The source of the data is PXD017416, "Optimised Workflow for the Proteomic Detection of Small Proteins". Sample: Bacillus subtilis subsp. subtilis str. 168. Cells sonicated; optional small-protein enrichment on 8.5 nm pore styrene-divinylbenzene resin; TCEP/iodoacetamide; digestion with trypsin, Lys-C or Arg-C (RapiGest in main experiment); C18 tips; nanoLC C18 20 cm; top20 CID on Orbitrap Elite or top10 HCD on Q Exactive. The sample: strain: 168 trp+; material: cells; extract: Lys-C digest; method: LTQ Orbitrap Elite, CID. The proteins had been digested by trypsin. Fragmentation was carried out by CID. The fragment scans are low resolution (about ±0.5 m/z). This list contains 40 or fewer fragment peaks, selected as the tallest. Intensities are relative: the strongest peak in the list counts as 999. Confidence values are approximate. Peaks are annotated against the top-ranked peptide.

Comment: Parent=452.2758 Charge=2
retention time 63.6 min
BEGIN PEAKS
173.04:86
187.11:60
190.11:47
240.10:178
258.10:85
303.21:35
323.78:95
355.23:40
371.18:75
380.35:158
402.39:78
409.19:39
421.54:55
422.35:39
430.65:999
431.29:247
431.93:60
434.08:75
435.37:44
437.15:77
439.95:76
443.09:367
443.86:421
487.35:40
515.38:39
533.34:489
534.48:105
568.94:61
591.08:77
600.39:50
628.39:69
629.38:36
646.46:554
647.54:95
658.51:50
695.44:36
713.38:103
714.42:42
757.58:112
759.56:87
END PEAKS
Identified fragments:
* 402.39 = y3
* 533.34 = y4
* 646.46 = y5
* 323.78 = y5²⁺
* 759.56 = y6
* 380.35 = y6²⁺
* 258.10 = b2
* 371.18 = b3
* 658.51 = b5
* 757.58 = b6
* 515.38 = y4-H2O
* 628.39 = y5-H2O
* 240.10 = b2-H2O
* 443.09 = precursor-H2O²⁺
* 534.48 = y4 iso1
* 647.54 = y5 iso1
Hits:
1. [Carbamyl]-TILMRVK (confidence 0.80)
Observed mass: 902.537 Da